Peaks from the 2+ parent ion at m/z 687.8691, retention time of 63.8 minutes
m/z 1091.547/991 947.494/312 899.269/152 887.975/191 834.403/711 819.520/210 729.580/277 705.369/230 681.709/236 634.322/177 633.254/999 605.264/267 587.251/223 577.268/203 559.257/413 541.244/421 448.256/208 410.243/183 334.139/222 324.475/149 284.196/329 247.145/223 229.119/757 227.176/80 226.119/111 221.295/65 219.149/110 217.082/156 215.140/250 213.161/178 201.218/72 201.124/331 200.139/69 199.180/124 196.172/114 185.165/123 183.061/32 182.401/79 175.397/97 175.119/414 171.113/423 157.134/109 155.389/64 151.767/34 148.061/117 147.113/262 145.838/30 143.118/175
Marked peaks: [(143.118, "a2"), (147.113, "y1"), (171.113, "b2"), (284.196, "b3"), (410.243, "b5-H2O"), (448.256, "y4"), (634.322, "y6"), (705.369, "y7"), (834.403, "y8"), (947.494, "y9"), (1091.547, "y11")]
Top candidate: GLIGSIEAADAMVK (prob. 99%)
PTMs: none; Precursor error: +0.9 ppm; Intensity explained: 34%; Bond coverage: 8 of 13; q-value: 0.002; Observed mass: 1373.724 Da; Order not shown by the fragments: G1-L2, G4-S5, A9-D10, A11-V13

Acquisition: Proteolytic enzyme: trypsin. The instrument in this experiment was Q Exactive.